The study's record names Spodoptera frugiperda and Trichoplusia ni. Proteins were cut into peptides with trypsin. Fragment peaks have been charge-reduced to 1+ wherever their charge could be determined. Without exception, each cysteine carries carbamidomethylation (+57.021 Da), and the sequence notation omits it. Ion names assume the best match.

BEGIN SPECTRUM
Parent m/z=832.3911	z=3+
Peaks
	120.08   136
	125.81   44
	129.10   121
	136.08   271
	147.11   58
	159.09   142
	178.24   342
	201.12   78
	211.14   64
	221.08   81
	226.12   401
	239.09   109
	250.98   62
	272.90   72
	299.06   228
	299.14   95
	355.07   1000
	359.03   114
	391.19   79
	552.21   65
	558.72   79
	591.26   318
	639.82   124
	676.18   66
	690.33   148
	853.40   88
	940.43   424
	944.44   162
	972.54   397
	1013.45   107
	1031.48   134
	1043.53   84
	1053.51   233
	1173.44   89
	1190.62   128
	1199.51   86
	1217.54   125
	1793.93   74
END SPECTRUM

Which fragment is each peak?
147.11: y(1)
391.19: y(3)
591.26: y(5)
690.33: y(6)
853.40: y(7)
940.43: y(8)
1053.51: y(9)
639.82: y(11)^2
944.44: b(7)
1217.54: b(9)
129.10: y(1)-18
1013.45: b(8)-18
299.14: a(2)
201.12: int. LS
226.12: int. PQ
120.08: imm(F)
136.08: imm(Y)
159.09: imm(W)

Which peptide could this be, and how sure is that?
YYFYHGLSWPQLSYVAEDEK
Est. probability: 99%

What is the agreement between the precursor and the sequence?
The deviation from the calculated m/z of 832.3900 is +1.3 ppm.

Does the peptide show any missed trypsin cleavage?
Zero.

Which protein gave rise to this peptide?
N-terminal amino-acid N(alpha)-acetyltransferase NatA (LOC118272523, A0A2H1WZB6, Spodoptera frugiperda), residues 30 to 49; the same sequence is also encoded elsewhere (other genes: 1).